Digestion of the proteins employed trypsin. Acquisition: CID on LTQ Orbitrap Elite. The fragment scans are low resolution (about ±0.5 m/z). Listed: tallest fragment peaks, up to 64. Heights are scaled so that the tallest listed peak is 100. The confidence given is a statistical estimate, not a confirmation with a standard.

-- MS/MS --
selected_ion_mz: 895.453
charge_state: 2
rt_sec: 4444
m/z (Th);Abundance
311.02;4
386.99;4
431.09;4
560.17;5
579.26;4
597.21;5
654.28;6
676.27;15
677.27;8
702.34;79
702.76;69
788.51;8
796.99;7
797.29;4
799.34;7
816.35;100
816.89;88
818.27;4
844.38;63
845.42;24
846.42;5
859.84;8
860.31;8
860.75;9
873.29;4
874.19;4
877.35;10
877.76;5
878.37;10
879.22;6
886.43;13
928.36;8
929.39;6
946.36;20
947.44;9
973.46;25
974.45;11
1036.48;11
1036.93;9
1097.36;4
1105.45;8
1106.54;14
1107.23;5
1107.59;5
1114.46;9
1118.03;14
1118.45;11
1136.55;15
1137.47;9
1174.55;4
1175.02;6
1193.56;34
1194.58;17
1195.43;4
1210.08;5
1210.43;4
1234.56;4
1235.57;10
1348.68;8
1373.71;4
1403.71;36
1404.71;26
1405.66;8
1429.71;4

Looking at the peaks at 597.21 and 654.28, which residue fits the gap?
Spacing 57.07 -> glycine (G), residue mass 57.02.

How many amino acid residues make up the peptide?
It contains 17 residues.

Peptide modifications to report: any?
None to report.

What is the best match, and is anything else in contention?
ASPMPIGYEPAPAFVSR, very high

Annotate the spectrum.
b4 = 386.99; b6 = 597.21; b7 = 654.28; y6 = 676.27; y6 13C = 677.27; y13²⁺ = 702.34; b8-H2O = 799.34; y15²⁺ = 816.35; y8 = 844.38; y8 13C = 845.42; y16²⁺ = 859.84; precursor-H2O²⁺ = 886.43; b9-H2O = 928.36; b9 = 946.36; b9 13C = 947.44; y9 = 973.46; y9 13C = 974.45; b11 = 1114.46; y10-H2O = 1118.45; y10 = 1136.55; y10 13C = 1137.47; y11 = 1193.56; y11 13C = 1194.58; y13 = 1403.71; y13 13C = 1404.71; b14 = 1429.71

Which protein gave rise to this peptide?
Cellulose biosynthesis protein BcsN (bcsN, A0A7Y2W4B9, Rhizobium laguerreae), residues 233 to 249.